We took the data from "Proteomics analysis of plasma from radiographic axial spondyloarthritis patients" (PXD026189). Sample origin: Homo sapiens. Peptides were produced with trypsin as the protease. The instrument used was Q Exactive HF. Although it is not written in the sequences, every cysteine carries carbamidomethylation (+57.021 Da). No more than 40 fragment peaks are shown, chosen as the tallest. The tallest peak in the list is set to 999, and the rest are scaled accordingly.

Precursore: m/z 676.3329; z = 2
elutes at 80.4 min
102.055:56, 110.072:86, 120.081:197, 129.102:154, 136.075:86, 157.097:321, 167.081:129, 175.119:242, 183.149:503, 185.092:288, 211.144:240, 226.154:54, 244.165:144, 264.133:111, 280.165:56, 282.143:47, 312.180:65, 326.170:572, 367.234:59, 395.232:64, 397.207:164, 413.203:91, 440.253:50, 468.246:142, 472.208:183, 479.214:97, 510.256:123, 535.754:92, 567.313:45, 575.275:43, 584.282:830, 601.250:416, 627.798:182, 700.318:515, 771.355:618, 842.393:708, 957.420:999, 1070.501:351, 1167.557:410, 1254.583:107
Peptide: PSPLDAAVECHR (probable)
Theoretical neutral mass: 1350.6350 Da; Precursor error: +12.0 ppm; Share of listed intensity explained: 92%; Bond coverage: 11 of 11; Protein: Hemopexin (HPX, P02790); Protein positions: 140-151; Species: Homo sapiens; Neutral mass: 1350.651 Da; Cleavage: one end was not made by the enzyme; Order not shown by the fragments: none
Identified fragments: imm. E = 102.055, imm. H = 110.072, a2 = 157.097, b2-H2O = 167.081, y1 = 175.119, int. PL-CO = 183.149, b2 = 185.092, int. PL = 211.144, b3-H2O = 264.133, b3 = 282.143, y2 = 312.180, int. PLD = 326.170, a4 = 367.234, b4 = 395.232, int. PLDA = 397.207, int. SPLD = 413.203, int. PLDAA = 468.246, y3 = 472.208, y8^2 = 479.214, b5 = 510.256, y9^2 = 535.754, int. PLDAAV = 567.313, y10-H2O^2 = 575.275, y10^2 = 584.282, y4 = 601.250, y11^2 = 627.798, y5 = 700.318, y6 = 771.355, y7 = 842.393, y8 = 957.420, y9 = 1070.501, y10 = 1167.557, y11 = 1254.583